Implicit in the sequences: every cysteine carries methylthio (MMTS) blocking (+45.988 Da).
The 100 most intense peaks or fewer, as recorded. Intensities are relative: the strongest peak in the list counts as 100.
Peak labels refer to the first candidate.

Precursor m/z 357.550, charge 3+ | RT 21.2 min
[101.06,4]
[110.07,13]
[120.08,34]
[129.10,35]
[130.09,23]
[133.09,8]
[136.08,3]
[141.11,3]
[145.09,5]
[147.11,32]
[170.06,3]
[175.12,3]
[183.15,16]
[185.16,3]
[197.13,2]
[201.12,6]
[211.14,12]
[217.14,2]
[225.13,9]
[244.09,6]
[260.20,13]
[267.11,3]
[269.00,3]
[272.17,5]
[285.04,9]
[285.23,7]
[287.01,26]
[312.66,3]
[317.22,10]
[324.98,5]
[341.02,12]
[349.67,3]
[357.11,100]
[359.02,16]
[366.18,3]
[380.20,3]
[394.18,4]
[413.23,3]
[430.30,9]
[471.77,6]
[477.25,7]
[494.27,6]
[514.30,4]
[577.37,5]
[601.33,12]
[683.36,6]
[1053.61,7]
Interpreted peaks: 147.11 is y1, 260.20 is y2, 317.22 is y3, 430.30 is y4, 577.37 is y5, 471.77 is y8^2, 494.27 is b4, 129.10 is y1-18, 130.09 is y1-17, 413.23 is y7-18^2, 211.14 is b2-17, 477.25 is b4-17, 312.66 is b5-17^2, 267.11 is int EH, 366.18 is int VEH, 110.07 is immonium H, 120.08 is immonium F
Candidates, best first:
  KVEHFLGIK [very high]
Modified residues: none
Share of listed intensity explained: 42%
Backbone bonds with an ion: 6 of 8
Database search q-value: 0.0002

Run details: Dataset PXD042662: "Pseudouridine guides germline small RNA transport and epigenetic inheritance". The sample was obtained from Arabidopsis thaliana. Recorded for this sample: extract: anti-GFP immunoprecipitation. Digestion protease: trypsin. The instrument used was Orbitrap Exploris 480.